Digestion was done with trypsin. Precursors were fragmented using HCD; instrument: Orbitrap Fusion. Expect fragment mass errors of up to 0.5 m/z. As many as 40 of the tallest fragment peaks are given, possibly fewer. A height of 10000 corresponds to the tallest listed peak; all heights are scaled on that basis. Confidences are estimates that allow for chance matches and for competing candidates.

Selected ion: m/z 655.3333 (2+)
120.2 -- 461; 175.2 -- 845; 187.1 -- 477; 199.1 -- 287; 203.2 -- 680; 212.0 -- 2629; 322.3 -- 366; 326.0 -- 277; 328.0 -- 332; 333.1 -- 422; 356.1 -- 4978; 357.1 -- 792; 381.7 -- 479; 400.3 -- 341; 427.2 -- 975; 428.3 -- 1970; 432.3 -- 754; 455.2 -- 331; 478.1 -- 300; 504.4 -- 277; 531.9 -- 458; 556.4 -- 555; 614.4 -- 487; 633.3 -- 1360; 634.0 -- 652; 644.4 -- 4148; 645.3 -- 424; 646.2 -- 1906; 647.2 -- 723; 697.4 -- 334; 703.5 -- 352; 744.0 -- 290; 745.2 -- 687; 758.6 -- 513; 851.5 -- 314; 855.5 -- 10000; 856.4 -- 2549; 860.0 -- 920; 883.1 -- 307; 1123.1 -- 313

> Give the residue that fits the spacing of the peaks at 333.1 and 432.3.
The two peaks differ by 99.2; this matches valine (V), residue mass 99.1.

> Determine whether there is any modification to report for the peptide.
Yes - cyclisation to pyroglutamate on the N-terminus.

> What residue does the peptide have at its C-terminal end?
Arginine, R.

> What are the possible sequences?
[-17.0265]-QIMVPNPDVTGR
Assignment confidence: 99%
Not ruled out: none found

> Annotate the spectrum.
y1 = 175.2, y3 = 333.1, y4 = 432.3, y6 = 644.4, y8 = 855.5, y8++ = 428.3, b3 = 356.1, b4 = 455.2, a4 = 427.2, precursor-H2O++ = 646.2, b3 M+1 = 357.1, y6 M+1 = 645.3, y8 M+1 = 856.4

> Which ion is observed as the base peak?
mz=855.5; ion=y8; description=the last 8 residues (PNPDVTGR), charge 1+

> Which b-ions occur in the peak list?
b3 and b4.

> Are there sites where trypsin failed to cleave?
The peptide contains none.

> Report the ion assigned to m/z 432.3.
The peak at m/z 432.3 is assigned to y4, which represents the last 4 residues (VTGR), charge 1+.